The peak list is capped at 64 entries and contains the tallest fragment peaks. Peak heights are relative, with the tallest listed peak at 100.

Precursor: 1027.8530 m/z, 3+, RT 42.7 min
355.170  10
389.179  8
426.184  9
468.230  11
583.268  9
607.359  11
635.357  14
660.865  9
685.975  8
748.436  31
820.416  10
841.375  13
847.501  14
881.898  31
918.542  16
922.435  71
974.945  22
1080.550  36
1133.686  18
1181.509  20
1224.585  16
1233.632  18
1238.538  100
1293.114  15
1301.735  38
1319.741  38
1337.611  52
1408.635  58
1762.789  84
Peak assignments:
* 468.23 = y3 +FC[Propionamide]K
* 922.44 = y7
* 1181.51 = y10 +SGD
* 1238.54 = y11 +G
* 1337.61 = y12 +V
* 1408.64 = y13 +A
* 1762.79 = y17
* 881.90 = y17²⁺
* 974.95 = y18²⁺ +W
* 635.36 = b6
* 748.44 = b7 +L
* 847.50 = b8 +V
* 918.54 = b9 +A
* 1133.69 = b11 +SK
* 1319.74 = b12 +W
* 1080.55 = b22²⁺
* 1301.74 = b12-H2O
* 607.36 = a6
Top hit: VVDLAHLVASKWPGAEAVGSGDPLEDFC[Propionamide]K [possible, 40%]
Observed mass: 3080.537 Da

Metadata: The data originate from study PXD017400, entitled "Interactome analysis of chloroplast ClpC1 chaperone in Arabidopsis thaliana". Material from Arabidopsis thaliana was analysed. Strep-Tactin XT affinity purification, SDS-PAGE, 6 gel slices per lane, in-gel trypsin digestion, nanoLC C18 100 min gradient, Q Exactive data-dependent MS/MS. The protein sample was treated with trypsin for digestion. What were the spectra measured on? Q Exactive.